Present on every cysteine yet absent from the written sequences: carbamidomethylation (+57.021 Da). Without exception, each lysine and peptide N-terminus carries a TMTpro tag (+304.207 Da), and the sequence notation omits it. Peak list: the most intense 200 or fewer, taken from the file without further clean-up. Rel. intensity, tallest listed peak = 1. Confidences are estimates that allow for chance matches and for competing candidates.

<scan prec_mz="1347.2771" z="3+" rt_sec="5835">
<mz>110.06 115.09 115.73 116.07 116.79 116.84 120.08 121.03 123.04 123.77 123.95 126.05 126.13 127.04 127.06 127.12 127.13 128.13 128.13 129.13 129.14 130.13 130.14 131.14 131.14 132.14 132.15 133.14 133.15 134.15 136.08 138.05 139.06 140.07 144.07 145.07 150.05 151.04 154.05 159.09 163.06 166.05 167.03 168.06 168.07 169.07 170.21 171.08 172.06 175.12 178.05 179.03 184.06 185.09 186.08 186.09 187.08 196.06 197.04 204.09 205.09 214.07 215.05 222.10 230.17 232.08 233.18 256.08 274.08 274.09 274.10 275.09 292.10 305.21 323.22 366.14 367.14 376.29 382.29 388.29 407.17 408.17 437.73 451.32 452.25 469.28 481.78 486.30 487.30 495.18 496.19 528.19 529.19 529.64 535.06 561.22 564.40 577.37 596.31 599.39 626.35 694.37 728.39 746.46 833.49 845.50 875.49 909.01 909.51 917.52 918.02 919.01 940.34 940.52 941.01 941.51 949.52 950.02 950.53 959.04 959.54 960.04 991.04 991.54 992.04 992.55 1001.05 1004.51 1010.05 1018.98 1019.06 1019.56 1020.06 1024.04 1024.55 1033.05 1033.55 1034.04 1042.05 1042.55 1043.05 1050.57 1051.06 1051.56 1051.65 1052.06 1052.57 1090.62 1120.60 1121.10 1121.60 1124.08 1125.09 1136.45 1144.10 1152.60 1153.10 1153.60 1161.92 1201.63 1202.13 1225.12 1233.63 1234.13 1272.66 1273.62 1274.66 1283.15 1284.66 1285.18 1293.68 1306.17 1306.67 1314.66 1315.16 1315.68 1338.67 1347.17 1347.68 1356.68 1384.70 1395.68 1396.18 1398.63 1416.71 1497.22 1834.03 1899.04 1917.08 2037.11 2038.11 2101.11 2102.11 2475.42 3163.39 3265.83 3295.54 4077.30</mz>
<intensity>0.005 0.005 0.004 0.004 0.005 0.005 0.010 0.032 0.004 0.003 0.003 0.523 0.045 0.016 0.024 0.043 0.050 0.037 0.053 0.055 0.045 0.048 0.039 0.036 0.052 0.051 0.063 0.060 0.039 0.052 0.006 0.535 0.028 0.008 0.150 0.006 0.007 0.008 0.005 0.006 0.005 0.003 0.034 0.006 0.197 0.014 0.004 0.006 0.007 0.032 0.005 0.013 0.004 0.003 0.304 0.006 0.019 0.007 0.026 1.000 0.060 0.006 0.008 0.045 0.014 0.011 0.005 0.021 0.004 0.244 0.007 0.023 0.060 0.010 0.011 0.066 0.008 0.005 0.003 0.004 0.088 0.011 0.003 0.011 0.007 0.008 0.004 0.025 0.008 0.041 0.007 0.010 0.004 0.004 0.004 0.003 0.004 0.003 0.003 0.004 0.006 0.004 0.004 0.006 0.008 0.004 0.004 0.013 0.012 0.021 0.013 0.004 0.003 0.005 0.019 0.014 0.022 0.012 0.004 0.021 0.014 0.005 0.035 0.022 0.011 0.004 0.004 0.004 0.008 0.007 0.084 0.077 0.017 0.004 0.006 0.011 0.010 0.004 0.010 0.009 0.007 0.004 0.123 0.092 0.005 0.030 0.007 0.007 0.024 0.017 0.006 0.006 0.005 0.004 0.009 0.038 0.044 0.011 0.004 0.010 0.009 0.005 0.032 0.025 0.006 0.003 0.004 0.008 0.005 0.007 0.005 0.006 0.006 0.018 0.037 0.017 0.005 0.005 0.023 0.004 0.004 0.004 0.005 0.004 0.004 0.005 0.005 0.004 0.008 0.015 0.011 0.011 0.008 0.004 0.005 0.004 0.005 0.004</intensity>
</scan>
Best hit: M[Oxidation]IENGSLSFLPTLR, glycosylated (about 2142 Da of glycan, composition uncertain)
P(correct): 90%
Alternatives: n/a
Ions assigned: imm(F) at 120.08, reporter at 126.13, reporter at 127.12, reporter at 127.13, reporter at 128.13, reporter at 128.13, reporter at 129.13, reporter at 129.14, reporter at 130.13, reporter at 130.14, reporter at 131.14, reporter at 131.14, reporter at 132.14, reporter at 132.15, reporter at 133.14, reporter at 133.15, reporter at 134.15, HexNAc fragment oxonium at 138.05, HexNAc fragment oxonium 13C at 139.06, HexNAc fragment oxonium at 144.07, HexNAc fragment oxonium 13C at 145.07, HexNAc-2H2O oxonium at 168.07, HexNAc-2H2O oxonium 13C at 169.07, y1 at 175.12, HexNAc-H2O oxonium at 186.08, HexNAc-H2O oxonium 13C at 187.08, HexNAc oxonium at 204.09, HexNAc oxonium 13C at 205.09, NeuAc-H2O oxonium at 274.09, NeuAc-H2O oxonium 13C at 275.09, NeuAc oxonium at 292.10, intact tag at 305.21, HexHexNAc oxonium at 366.14, HexHexNAc oxonium 13C at 367.14, y4 at 486.30, y4 13C at 487.30, Hex2HexNAc oxonium at 528.19, Hex2HexNAc oxonium 13C at 529.19, Y0 2+ at 949.52, Y0 2+ 13C at 950.02, Y0 2+ 13C2 at 950.53, Y1 2+ at 1051.06, Y1 2+ 13C at 1051.56, Y1 2+ 13C2 at 1052.06, Y1 2+ 13C3 at 1052.57, b8 at 1152.60, b8 13C at 1153.60, Y3 2+ at 1233.63, Y3 2+ 13C at 1234.13, Y4 2+ at 1314.66, Y4 2+ 13C at 1315.16, y12-H2O at 1315.68, Y1 at 2101.11, Y1 13C at 2102.11

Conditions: The sample was taken from Homo sapiens. The peptides come from proteins digested with trypsin. Run on Orbitrap Exploris 480, fragmented with HCD.